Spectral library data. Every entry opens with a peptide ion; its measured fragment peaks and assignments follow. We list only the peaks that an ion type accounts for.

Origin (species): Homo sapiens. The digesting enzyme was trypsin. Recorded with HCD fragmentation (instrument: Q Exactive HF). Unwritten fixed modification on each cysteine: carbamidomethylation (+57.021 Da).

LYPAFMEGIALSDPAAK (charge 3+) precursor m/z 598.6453
[102.0556,15] [Imm-E]
[104.0535,21] [Imm-M]
[120.0810,90] [Imm-F]
[129.1021,49] [y1-18]
[130.0863,17] [y1-17]
[136.0760,100] [Imm-Y]
[141.1033,13] [int PA-28]
[143.1182,29] [int GI-28]
[147.1126,24] [y1]
[157.1334,28] [int IA-28]
[169.0973,31] [int PA]
[171.1136,14] [int GI]
[185.1285,16] [int IA]
[201.1235,19] [y2-17]
[249.1602,71] [a2]
[277.1565,14] [b2]
[316.1651,26] [int PAF]
[386.2405,93] [y4]
[501.2627,12] [y5]
[571.2830,17] [y6-17]
[588.2968,53] [y6]
[633.2702,16] [int PAFMEG]
[701.3874,31] [y7]
[772.4168,57] [y8]
[942.5246,10] [y10]
Confidence: confident, 99%